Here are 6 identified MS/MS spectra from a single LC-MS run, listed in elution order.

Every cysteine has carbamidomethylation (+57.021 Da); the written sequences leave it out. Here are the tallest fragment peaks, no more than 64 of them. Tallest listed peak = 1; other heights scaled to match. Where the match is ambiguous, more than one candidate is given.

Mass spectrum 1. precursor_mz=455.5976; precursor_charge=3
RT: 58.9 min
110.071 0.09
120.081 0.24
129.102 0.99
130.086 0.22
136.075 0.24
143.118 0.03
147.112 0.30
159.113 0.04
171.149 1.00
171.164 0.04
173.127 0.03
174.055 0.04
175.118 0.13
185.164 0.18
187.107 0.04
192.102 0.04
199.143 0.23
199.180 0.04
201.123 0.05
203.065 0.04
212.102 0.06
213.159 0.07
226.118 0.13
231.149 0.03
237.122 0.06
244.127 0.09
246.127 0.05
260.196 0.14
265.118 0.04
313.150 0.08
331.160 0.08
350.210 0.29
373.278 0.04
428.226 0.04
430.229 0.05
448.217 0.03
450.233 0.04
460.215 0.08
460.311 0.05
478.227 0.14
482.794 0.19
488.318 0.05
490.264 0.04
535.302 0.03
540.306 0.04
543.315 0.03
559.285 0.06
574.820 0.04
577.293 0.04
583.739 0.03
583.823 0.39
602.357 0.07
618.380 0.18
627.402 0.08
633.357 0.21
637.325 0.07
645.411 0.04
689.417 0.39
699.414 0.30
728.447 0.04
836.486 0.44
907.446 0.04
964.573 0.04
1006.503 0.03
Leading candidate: VVSDKFAGTSLIK
Reliability: 0.99
Backbone bonds with an ion: 11 of 12
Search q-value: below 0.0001
Marked peaks:
110.071 0.09 [none]
120.081 0.24 [imm(F)]
129.102 0.99 [y1-H2O]
130.086 0.22 [y1-NH3]
136.075 0.24 [none]
143.118 0.03 [none]
147.112 0.30 [y1]
159.113 0.04 [internal VS-CO]
171.149 1.00 [a2]
171.164 0.04 [none]
173.127 0.03 [internal SL-CO]
174.055 0.04 [none]
175.118 0.13 [none]
185.164 0.18 [none]
187.107 0.04 [internal VS]
192.102 0.04 [none]
199.143 0.23 [b2]
199.180 0.04 [none]
201.123 0.05 [internal SL]
203.065 0.04 [internal SD]
212.102 0.06 [none]
213.159 0.07 [none]
226.118 0.13 [none]
231.149 0.03 [none]
237.122 0.06 [none]
244.127 0.09 [internal DK]
246.127 0.05 [none]
260.196 0.14 [y2]
265.118 0.04 [none]
313.150 0.08 [internal SDK-H2O]
331.160 0.08 [internal SDK]
350.210 0.29 [none]
373.278 0.04 [y3]
428.226 0.04 [none]
430.229 0.05 [internal VSDK]
448.217 0.03 [none]
450.233 0.04 [none]
460.215 0.08 [none]
460.311 0.05 [y4]
478.227 0.14 [internal SDKF]
482.794 0.19 [y9(2+)]
488.318 0.05 [none]
490.264 0.04 [none]
535.302 0.03 [none]
540.306 0.04 [y10(2+)]
543.315 0.03 [none]
559.285 0.06 [none]
574.820 0.04 [y11-H2O(2+)]
577.293 0.04 [none]
583.739 0.03 [none]
583.823 0.39 [y11(2+)]
602.357 0.07 [none]
618.380 0.18 [y6]
627.402 0.08 [none]
633.357 0.21 [y12(2+)]
637.325 0.07 [none]
645.411 0.04 [none]
689.417 0.39 [y7]
699.414 0.30 [none]
728.447 0.04 [none]
836.486 0.44 [y8]
907.446 0.04 [none]
964.573 0.04 [y9]
1006.503 0.03 [none]

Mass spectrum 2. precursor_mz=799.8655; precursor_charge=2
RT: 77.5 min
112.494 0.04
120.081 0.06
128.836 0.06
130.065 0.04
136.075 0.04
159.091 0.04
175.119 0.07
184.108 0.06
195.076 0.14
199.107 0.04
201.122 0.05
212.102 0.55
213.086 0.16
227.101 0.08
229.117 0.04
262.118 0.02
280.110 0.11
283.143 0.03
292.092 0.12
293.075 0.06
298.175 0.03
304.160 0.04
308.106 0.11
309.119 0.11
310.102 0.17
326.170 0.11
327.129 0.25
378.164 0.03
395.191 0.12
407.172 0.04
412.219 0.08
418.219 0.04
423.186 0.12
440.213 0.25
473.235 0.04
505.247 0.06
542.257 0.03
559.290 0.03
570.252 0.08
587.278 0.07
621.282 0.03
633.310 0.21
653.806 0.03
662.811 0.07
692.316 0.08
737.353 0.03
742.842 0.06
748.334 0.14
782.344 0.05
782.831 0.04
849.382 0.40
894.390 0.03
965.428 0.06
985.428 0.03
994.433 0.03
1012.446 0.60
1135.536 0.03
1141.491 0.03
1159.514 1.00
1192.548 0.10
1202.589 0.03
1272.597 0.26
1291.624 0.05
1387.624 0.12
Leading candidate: NPDIFYTDQSGWR
Reliability: 0.99
Backbone bonds with an ion: 11 of 12
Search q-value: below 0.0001
Marked peaks:
112.494 0.04 [none]
120.081 0.06 [imm(F)]
128.836 0.06 [none]
130.065 0.04 [none]
136.075 0.04 [imm(Y)]
159.091 0.04 [imm(W)]
175.119 0.07 [y1]
184.108 0.06 [a2]
195.076 0.14 [b2-NH3]
199.107 0.04 [none]
201.122 0.05 [internal DI-CO]
212.102 0.55 [b2]
213.086 0.16 [internal PD]
227.101 0.08 [none]
229.117 0.04 [internal DI]
262.118 0.02 [none]
280.110 0.11 [none]
283.143 0.03 [none]
292.092 0.12 [none]
293.075 0.06 [none]
298.175 0.03 [none]
304.160 0.04 [none]
308.106 0.11 [none]
309.119 0.11 [b3-H2O]
310.102 0.17 [b3-NH3]
326.170 0.11 [internal PDI]
327.129 0.25 [b3]
378.164 0.03 [none]
395.191 0.12 [none]
407.172 0.04 [none]
412.219 0.08 [a4]
418.219 0.04 [y3]
423.186 0.12 [b4-NH3]
440.213 0.25 [b4]
473.235 0.04 [internal PDIF]
505.247 0.06 [y4]
542.257 0.03 [none]
559.290 0.03 [a5]
570.252 0.08 [b5-NH3]
587.278 0.07 [b5]
621.282 0.03 [none]
633.310 0.21 [y5]
653.806 0.03 [none]
662.811 0.07 [none]
692.316 0.08 [none]
737.353 0.03 [internal PDIFYT]
742.842 0.06 [y12(2+)]
748.334 0.14 [y6]
782.344 0.05 [none]
782.831 0.04 [none]
849.382 0.40 [y7]
894.390 0.03 [none]
965.428 0.06 [none]
985.428 0.03 [none]
994.433 0.03 [y8-H2O]
1012.446 0.60 [y8]
1135.536 0.03 [none]
1141.491 0.03 [none]
1159.514 1.00 [y9]
1192.548 0.10 [none]
1202.589 0.03 [none]
1272.597 0.26 [y10]
1291.624 0.05 [none]
1387.624 0.12 [y11]

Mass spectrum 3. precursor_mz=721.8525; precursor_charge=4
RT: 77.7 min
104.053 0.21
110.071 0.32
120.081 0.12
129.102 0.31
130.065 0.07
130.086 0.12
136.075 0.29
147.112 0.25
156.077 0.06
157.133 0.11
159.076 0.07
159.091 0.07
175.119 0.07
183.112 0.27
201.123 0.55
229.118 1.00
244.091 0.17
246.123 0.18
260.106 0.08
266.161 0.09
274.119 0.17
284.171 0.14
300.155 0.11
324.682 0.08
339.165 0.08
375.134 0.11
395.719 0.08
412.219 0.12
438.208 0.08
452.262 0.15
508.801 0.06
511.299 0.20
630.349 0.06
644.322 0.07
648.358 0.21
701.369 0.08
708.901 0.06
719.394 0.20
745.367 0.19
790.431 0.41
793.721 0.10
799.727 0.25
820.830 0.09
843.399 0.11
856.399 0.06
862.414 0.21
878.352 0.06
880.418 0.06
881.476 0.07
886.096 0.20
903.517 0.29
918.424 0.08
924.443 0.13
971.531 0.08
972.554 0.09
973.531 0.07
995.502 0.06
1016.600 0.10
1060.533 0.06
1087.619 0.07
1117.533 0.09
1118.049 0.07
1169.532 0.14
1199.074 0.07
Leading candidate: LDAGMYDENDTKDDTLAILAAHGAVHK
Reliability: 0.99
Backbone bonds with an ion: 15 of 26
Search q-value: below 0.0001
Marked peaks:
104.053 0.21 [imm(M)]
110.071 0.32 [imm(H)]
120.081 0.12 [none]
129.102 0.31 [y1-H2O]
130.065 0.07 [none]
130.086 0.12 [y1-NH3]
136.075 0.29 [imm(Y)]
147.112 0.25 [y1]
156.077 0.06 [none]
157.133 0.11 [none]
159.076 0.07 [none]
159.091 0.07 [none]
175.119 0.07 [none]
183.112 0.27 [none]
201.123 0.55 [a2]
229.118 1.00 [b2]
244.091 0.17 [internal EN]
246.123 0.18 [none]
260.106 0.08 [internal AGM]
266.161 0.09 [y2-H2O]
274.119 0.17 [none]
284.171 0.14 [y2]
300.155 0.11 [b3]
324.682 0.08 [y6(2+)]
339.165 0.08 [b4-H2O]
375.134 0.11 [internal DAGM]
395.719 0.08 [y8(2+)]
412.219 0.12 [none]
438.208 0.08 [none]
452.262 0.15 [y9(2+)]
508.801 0.06 [y10(2+)]
511.299 0.20 [y5]
630.349 0.06 [none]
644.322 0.07 [none]
648.358 0.21 [y6]
701.369 0.08 [none]
708.901 0.06 [y14(2+)]
719.394 0.20 [y7]
745.367 0.19 [y21(3+)]
790.431 0.41 [y8]
793.721 0.10 [none]
799.727 0.25 [y22(3+)]
820.830 0.09 [none]
843.399 0.11 [y23(3+)]
856.399 0.06 [none]
862.414 0.21 [y24(3+)]
878.352 0.06 [none]
880.418 0.06 [none]
881.476 0.07 [none]
886.096 0.20 [y25(3+)]
903.517 0.29 [y9]
918.424 0.08 [none]
924.443 0.13 [y26(3+)]
971.531 0.08 [none]
972.554 0.09 [none]
973.531 0.07 [none]
995.502 0.06 [none]
1016.600 0.10 [y10]
1060.533 0.06 [none]
1087.619 0.07 [none]
1117.533 0.09 [none]
1118.049 0.07 [none]
1169.532 0.14 [none]
1199.074 0.07 [none]

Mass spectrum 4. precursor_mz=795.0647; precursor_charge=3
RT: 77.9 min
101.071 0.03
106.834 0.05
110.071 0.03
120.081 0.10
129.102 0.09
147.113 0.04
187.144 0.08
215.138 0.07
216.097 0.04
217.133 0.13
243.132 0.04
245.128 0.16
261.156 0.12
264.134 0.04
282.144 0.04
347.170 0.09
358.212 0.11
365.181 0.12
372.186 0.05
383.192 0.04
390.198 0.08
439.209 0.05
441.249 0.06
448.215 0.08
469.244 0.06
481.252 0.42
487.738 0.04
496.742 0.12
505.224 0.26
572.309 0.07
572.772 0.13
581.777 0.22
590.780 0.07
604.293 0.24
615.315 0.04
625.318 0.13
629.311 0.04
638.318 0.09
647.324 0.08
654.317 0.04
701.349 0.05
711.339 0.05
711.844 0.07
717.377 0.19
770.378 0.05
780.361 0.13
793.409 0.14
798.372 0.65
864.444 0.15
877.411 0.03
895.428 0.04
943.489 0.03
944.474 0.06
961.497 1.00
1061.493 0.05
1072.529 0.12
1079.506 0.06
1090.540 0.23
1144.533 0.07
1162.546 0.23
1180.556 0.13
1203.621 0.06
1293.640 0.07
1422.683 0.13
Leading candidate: GASLTSHGSPPSTIEPFLVDENK
Reliability: 0.99
Backbone bonds with an ion: 17 of 22
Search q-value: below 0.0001
Marked peaks:
101.071 0.03 [a2]
106.834 0.05 [none]
110.071 0.03 [imm(H)]
120.081 0.10 [imm(F)]
129.102 0.09 [y1-H2O]
147.113 0.04 [y1]
187.144 0.08 [internal LT-CO]
215.138 0.07 [internal LT]
216.097 0.04 [b3]
217.133 0.13 [internal PF-CO]
243.132 0.04 [internal IE]
245.128 0.16 [internal PF]
261.156 0.12 [y2]
264.134 0.04 [internal SPP-H2O]
282.144 0.04 [internal SPP]
347.170 0.09 [b8-H2O(2+)]
358.212 0.11 [internal PFL]
365.181 0.12 [none]
372.186 0.05 [y3-H2O]
383.192 0.04 [internal PPST]
390.198 0.08 [y3]
439.209 0.05 [b10-H2O(2+)]
441.249 0.06 [none]
448.215 0.08 [b10(2+)]
469.244 0.06 [none]
481.252 0.42 [y8(2+)]
487.738 0.04 [b11-H2O(2+)]
496.742 0.12 [b11(2+)]
505.224 0.26 [y4]
572.309 0.07 [internal PFLVD]
572.772 0.13 [none]
581.777 0.22 [b13-H2O(2+)]
590.780 0.07 [b13(2+)]
604.293 0.24 [y5]
615.315 0.04 [none]
625.318 0.13 [internal PPSTIE]
629.311 0.04 [none]
638.318 0.09 [b14-H2O(2+)]
647.324 0.08 [b14(2+)]
654.317 0.04 [b7]
701.349 0.05 [internal PFLVDE]
711.339 0.05 [b8]
711.844 0.07 [b15(2+)]
717.377 0.19 [y6]
770.378 0.05 [a9]
780.361 0.13 [b9-H2O]
793.409 0.14 [y14(2+)]
798.372 0.65 [b9]
864.444 0.15 [y7]
877.411 0.03 [b10-H2O]
895.428 0.04 [b10]
943.489 0.03 [y8-H2O]
944.474 0.06 [y8-NH3]
961.497 1.00 [y8]
1061.493 0.05 [b12-H2O]
1072.529 0.12 [y9-H2O]
1079.506 0.06 [b12]
1090.540 0.23 [y9]
1144.533 0.07 [none]
1162.546 0.23 [b13-H2O]
1180.556 0.13 [b13]
1203.621 0.06 [y10]
1293.640 0.07 [b14]
1422.683 0.13 [b15]

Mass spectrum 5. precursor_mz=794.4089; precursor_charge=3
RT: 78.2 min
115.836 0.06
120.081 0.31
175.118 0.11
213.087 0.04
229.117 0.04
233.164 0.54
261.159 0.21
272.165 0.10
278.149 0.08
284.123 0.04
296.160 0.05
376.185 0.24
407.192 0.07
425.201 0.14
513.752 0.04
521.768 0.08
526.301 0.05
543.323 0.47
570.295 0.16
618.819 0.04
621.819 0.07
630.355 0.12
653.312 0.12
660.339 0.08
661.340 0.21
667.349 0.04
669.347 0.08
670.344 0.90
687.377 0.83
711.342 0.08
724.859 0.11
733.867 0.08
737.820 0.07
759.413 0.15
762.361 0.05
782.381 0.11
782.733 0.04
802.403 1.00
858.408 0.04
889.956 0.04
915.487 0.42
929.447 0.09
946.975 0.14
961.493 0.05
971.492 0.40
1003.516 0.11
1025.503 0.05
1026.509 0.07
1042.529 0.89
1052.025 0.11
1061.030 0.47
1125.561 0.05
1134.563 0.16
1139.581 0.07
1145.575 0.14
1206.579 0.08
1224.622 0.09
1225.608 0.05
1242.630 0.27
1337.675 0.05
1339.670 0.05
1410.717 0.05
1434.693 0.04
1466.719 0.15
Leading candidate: IFDLNRPDAPPTEIDGSPGTIR
Reliability: 0.99
Backbone bonds with an ion: 17 of 21
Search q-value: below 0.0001
Marked peaks:
115.836 0.06 [none]
120.081 0.31 [imm(F)]
175.118 0.11 [y1]
213.087 0.04 [internal PD]
229.117 0.04 [internal DL]
233.164 0.54 [a2]
261.159 0.21 [b2]
272.165 0.10 [y5(2+)]
278.149 0.08 [internal PPT-H2O]
284.123 0.04 [internal PDA]
296.160 0.05 [internal PPT]
376.185 0.24 [b3]
407.192 0.07 [none]
425.201 0.14 [internal PPTE]
513.752 0.04 [none]
521.768 0.08 [b9(2+)]
526.301 0.05 [y5-NH3]
543.323 0.47 [y5]
570.295 0.16 [b10(2+)]
618.819 0.04 [b11(2+)]
621.819 0.07 [y12(2+)]
630.355 0.12 [y6]
653.312 0.12 [internal PPTEID]
660.339 0.08 [b12-H2O(2+)]
661.340 0.21 [y13-H2O(2+)]
667.349 0.04 [none]
669.347 0.08 [b12(2+)]
670.344 0.90 [y13(2+)]
687.377 0.83 [y7]
711.342 0.08 [none]
724.859 0.11 [b13-H2O(2+)]
733.867 0.08 [b13(2+)]
737.820 0.07 [none]
759.413 0.15 [b6]
762.361 0.05 [none]
782.381 0.11 [none]
782.733 0.04 [none]
802.403 1.00 [y8]
858.408 0.04 [none]
889.956 0.04 [y17(2+)]
915.487 0.42 [y9]
929.447 0.09 [none]
946.975 0.14 [y18(2+)]
961.493 0.05 [none]
971.492 0.40 [b8]
1003.516 0.11 [y19(2+)]
1025.503 0.05 [b9-NH3]
1026.509 0.07 [b9-NH3 iso1]
1042.529 0.89 [b9]
1052.025 0.11 [y20-H2O(2+)]
1061.030 0.47 [y20(2+)]
1125.561 0.05 [y21-H2O(2+)]
1134.563 0.16 [y21(2+)]
1139.581 0.07 [b10]
1145.575 0.14 [y11]
1206.579 0.08 [none]
1224.622 0.09 [y12-H2O]
1225.608 0.05 [y12-NH3]
1242.630 0.27 [y12]
1337.675 0.05 [b12]
1339.670 0.05 [y13]
1410.717 0.05 [y14]
1434.693 0.04 [none]
1466.719 0.15 [b13]

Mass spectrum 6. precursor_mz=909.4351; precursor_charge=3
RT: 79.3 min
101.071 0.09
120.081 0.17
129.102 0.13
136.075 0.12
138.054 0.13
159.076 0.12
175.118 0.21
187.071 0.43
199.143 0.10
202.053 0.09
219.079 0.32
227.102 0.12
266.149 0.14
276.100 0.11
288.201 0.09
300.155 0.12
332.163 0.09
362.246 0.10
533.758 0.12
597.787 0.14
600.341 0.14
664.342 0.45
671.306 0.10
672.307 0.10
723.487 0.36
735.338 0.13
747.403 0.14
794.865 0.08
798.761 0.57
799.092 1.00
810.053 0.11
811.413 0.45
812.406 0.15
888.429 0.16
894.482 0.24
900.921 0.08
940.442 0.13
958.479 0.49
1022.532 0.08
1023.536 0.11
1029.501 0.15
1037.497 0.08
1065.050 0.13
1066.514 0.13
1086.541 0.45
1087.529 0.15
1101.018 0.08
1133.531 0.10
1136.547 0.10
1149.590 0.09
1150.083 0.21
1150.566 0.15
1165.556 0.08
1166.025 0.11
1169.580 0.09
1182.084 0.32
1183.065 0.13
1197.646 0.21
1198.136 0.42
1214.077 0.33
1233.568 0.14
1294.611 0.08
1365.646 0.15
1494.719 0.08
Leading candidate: GELPEEERPVSAAQM(ox)GAFFGAM(ox)TLR
Reliability: 0.99
Backbone bonds with an ion: 17 of 24
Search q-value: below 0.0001
Marked peaks:
101.071 0.09 [imm(Q)]
120.081 0.17 [imm(F)]
129.102 0.13 [none]
136.075 0.12 [none]
138.054 0.13 [none]
159.076 0.12 [a2]
175.118 0.21 [y1]
187.071 0.43 [b2]
199.143 0.10 [none]
202.053 0.09 [none]
219.079 0.32 [none]
227.102 0.12 [none]
266.149 0.14 [none]
276.100 0.11 [internal M(ox)GA]
288.201 0.09 [y2]
300.155 0.12 [b3]
332.163 0.09 [none]
362.246 0.10 [none]
533.758 0.12 [none]
597.787 0.14 [none]
600.341 0.14 [y6-CH4SO]
664.342 0.45 [y6]
671.306 0.10 [none]
672.307 0.10 [y12-H2O(2+)]
723.487 0.36 [none]
735.338 0.13 [none]
747.403 0.14 [none]
794.865 0.08 [none]
798.761 0.57 [none]
799.092 1.00 [none]
810.053 0.11 [none]
811.413 0.45 [y7]
812.406 0.15 [none]
888.429 0.16 [none]
894.482 0.24 [y8-CH4SO]
900.921 0.08 [none]
940.442 0.13 [b8]
958.479 0.49 [y8]
1022.532 0.08 [y10-CH4SO]
1023.536 0.11 [y10-CH4SO iso1]
1029.501 0.15 [y9]
1037.497 0.08 [b9]
1065.050 0.13 [none]
1066.514 0.13 [none]
1086.541 0.45 [y10]
1087.529 0.15 [none]
1101.018 0.08 [y20(2+)]
1133.531 0.10 [none]
1136.547 0.10 [b10]
1149.590 0.09 [none]
1150.083 0.21 [none]
1150.566 0.15 [none]
1165.556 0.08 [y21(2+)]
1166.025 0.11 [none]
1169.580 0.09 [y11-CH4SO]
1182.084 0.32 [none]
1183.065 0.13 [none]
1197.646 0.21 [none]
1198.136 0.42 [none]
1214.077 0.33 [y22(2+)]
1233.568 0.14 [y11]
1294.611 0.08 [b12]
1365.646 0.15 [b13]
1494.719 0.08 [none]

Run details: The sample was taken from Marchantia polymorpha. The protease used was trypsin. For these measurements the instrument was Q Exactive Plus and fragmentation was done by HCD.